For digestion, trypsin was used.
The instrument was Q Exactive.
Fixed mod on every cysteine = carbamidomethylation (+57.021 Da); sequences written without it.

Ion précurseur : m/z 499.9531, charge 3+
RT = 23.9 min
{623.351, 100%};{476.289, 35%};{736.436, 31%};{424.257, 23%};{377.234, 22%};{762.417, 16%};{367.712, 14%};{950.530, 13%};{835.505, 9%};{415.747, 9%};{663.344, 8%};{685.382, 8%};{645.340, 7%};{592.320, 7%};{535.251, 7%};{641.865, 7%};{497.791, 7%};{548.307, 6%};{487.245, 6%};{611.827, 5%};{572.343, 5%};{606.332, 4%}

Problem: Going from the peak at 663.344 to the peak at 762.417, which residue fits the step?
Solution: Observed 99.073, residue mass 99.068, matched to valine (V).

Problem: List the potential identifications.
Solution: KFSGKDVIFVTTR
Est. probability: 99%
Other candidates: none close

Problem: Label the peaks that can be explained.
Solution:
ion	m/z
y4	476.289
y5-NH3	606.332
y5	623.351
b6-H2O	645.340
b6	663.344
y12++	685.382
y6	736.436
b7	762.417
y7	835.505
y8	950.530

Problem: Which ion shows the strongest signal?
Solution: The ion at m/z 623.351 is y5, corresponding to the last 5 residues (FVTTR), charge 1+.

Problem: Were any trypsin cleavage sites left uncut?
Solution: No cut occurred after K1 and K5, so the count is 2.